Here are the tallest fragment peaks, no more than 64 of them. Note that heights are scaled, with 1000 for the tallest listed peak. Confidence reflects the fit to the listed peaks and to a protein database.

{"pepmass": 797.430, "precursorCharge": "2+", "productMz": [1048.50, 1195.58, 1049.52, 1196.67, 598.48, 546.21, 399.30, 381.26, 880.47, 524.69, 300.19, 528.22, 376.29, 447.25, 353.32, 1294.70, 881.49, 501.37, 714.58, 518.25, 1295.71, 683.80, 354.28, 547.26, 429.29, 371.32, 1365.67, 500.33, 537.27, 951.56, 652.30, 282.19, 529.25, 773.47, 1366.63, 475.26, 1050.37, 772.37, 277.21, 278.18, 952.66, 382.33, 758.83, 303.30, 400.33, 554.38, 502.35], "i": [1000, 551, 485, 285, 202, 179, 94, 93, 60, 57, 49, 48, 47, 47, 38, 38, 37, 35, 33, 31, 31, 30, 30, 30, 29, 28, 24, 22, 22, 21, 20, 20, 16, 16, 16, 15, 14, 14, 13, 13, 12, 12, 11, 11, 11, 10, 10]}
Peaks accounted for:
537.27 → y5
880.47 → y8
951.56 → y9
1048.50 → y10
524.69 → y10 2+
1195.58 → y11
598.48 → y11 2+
1294.70 → y12
1365.67 → y13
300.19 → b3
399.30 → b4
546.21 → b5
714.58 → b7
282.19 → b3-H2O
381.26 → b4-H2O
528.22 → b5-H2O
371.32 → a4
518.25 → a5
382.33 → b4-H2O isotope
400.33 → b4 isotope
529.25 → b5-H2O isotope
547.26 → b5 isotope
881.49 → y8 isotope
952.66 → y9 isotope
1049.52 → y10 isotope
1196.67 → y11 isotope
1295.71 → y12 isotope
1366.63 → y13 isotope
Putative peptide: EVAVFPAPFVTSTTK (confident, 99%)
Elemental formula: C75H116N16O22; Observed mass: 1592.845 Da; Residues the ladder does not order: E1-V2, P8-V10, T11-K15

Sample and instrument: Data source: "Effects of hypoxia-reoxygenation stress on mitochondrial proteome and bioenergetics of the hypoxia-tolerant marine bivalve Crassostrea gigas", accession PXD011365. Sample from Magallana gigas. Conditions of this sample: material: gill mitochondria; extract: phosphoprotein-enriched mitochondrial proteins. Enzyme: trypsin. Fragment masses are of low resolution, good to about 0.5 m/z.